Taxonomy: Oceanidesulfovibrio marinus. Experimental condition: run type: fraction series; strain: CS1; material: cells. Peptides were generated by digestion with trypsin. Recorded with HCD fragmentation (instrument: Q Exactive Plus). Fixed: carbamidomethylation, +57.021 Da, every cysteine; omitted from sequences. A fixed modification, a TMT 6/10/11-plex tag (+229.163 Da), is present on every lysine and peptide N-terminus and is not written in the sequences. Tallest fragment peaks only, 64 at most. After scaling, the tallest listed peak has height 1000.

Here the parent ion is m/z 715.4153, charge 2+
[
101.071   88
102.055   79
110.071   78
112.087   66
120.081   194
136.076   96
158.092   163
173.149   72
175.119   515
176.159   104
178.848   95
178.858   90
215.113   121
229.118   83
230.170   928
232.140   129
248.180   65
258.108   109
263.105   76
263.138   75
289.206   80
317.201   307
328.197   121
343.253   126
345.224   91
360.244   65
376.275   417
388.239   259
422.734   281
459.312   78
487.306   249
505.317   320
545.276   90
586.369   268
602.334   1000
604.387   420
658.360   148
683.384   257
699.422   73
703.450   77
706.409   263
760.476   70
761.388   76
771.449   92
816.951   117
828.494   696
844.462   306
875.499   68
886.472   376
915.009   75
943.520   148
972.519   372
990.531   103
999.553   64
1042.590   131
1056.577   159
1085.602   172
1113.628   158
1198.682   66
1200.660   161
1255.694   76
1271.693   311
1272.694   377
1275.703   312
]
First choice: SAVDIEQLLGR - 99%
Modifications: only the fixed ones
Theoretical neutral mass: 1428.8139 Da
Error: +1.5 ppm
Share of listed intensity explained: 56%
Backbone bonds with an ion: 9 of 10
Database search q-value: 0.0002
Protein: Restriction endonuclease subunit R (E8L03_10900, A0ABX6NGR6)
Position in protein: 388-398
Protein's organism: Oceanidesulfovibrio marinus
Stretches of unproven order: I5-E6
Annotation: y1 = 175.12, y2 = 232.14, y3 = 345.22, y5 = 586.37, y7 = 828.49, y8 = 943.52, y9 = 1042.59, y10 = 1113.63, b1 = 317.20, b2 = 388.24, b3 = 487.31, b4 = 602.33, b6 = 844.46, b7 = 972.52, b8 = 1085.60, b9 = 1198.68, y1-NH3 = 158.09, y2-NH3 = 215.11, y3-NH3 = 328.20, a1 = 289.21, a2 = 360.24, a3 = 459.31, precursor-H2O^2 = 706.41, internal DI = 229.12, internal EQ = 258.11, immonium Q = 101.07, immonium E = 102.06, immonium R-NH3 = 112.09, whole tag = 230.17